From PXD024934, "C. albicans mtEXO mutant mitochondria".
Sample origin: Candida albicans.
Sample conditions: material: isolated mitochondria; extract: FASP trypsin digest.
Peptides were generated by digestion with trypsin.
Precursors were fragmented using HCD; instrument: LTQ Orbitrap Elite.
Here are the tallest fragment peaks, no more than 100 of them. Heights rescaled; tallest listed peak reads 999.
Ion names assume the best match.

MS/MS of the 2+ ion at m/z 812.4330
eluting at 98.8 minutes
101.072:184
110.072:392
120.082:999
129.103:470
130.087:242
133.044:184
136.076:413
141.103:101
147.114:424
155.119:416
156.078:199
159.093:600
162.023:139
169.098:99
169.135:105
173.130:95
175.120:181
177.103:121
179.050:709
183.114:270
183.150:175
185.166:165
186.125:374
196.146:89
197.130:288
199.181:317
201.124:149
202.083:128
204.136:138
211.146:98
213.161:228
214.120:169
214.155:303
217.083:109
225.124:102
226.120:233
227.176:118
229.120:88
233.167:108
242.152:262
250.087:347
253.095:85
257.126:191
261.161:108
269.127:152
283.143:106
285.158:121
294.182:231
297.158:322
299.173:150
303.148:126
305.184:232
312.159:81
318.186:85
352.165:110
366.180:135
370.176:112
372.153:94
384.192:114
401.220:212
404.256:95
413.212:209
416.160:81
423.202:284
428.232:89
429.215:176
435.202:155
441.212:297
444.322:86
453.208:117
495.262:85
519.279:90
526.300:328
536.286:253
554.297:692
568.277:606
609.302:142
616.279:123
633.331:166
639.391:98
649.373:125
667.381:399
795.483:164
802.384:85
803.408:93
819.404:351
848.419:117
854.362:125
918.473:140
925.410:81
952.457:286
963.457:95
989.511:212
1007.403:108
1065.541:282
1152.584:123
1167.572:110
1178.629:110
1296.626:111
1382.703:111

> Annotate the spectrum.
147.114  y1 +K
294.182  y2 +F
495.262  y4 +SN
609.302  y5 +N
952.457  y8 +SQQ
1065.541  y9 +L
1178.629  y10 +I
1382.703  y12 +GF
242.152  b2 +QL
299.173  b3 +G
129.103  y1-H2O
130.087  y1-NH3
225.124  b2-NH3
428.232  b4-H2O
429.215  b4-NH3
101.072  a1
214.155  a2
318.186  int. LGF
120.082  immonium F

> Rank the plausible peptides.
QLGFILSQQNSNFK (99%)

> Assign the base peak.
Ion: immonium F. m/z: 120.082. Corresponds to the immonium ion of phenylalanine.

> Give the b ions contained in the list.
b2 and b3.